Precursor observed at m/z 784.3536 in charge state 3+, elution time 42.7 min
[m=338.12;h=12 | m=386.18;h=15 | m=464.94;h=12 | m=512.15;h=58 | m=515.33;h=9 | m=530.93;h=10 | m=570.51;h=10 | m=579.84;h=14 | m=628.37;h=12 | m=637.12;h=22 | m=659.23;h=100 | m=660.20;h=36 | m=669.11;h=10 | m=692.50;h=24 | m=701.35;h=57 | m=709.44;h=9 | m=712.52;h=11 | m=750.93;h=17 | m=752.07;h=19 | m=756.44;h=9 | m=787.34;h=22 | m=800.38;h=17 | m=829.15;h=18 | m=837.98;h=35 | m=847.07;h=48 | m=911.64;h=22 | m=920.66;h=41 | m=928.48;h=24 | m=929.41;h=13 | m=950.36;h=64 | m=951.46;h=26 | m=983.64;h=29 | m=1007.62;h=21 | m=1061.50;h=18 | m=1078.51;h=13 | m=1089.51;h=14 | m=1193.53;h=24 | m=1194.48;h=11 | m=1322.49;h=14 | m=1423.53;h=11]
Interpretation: TQRPAM[+15.9949]VQTEDQYQFC[+71.0371]YR (prob. 85%)
Modifications: oxidation on M6 and propionamide on C16; Formula: C100H151N29O33S2; Calculated mass: 2350.0471 Da; Matched intensity: 90%; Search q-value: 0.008; Residues the ladder does not order: P4-V7, Y17-R18
Fragment matches: y2 at 338.12 | y3 at 512.15 | y4 at 659.23 | y5 at 787.34 | y6 at 950.36 | y7 at 1078.51 | y8 at 1193.53 | y9 at 1322.49 | y10 at 1423.53 | y10^2+ at 712.52 | y15^2+ at 983.64 | y16^2+ at 1061.50 | y17^3+ at 750.93 | b3 at 386.18 | b7 at 800.38 | b8 at 928.48 | b8^2+ at 464.94 | b9^2+ at 515.33 | b10^2+ at 579.84 | b11^2+ at 637.12 | b14^2+ at 847.07 | b15^2+ at 920.66 | b16^2+ at 1007.62 | b11-H2O^2+ at 628.37 | b12-H2O^2+ at 692.50 | b14-H2O^2+ at 837.98 | b15-H2O^2+ at 911.64 | b6 or b12^2+ at 701.35 | y4 isotope at 660.20 | b8 isotope at 929.41 | y6 isotope at 951.46 | y8 isotope at 1194.48

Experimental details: Organisms in this study: Mus musculus and Rattus norvegicus. Recorded for this sample: material: brain membrane fraction; treatment: affinity purification with anti-NRX1-3; method: Orbitrap Elite, CID top10. Peptides were produced with trypsin as the protease. Dissociation method: CID. Expect fragment mass errors of up to 0.5 m/z.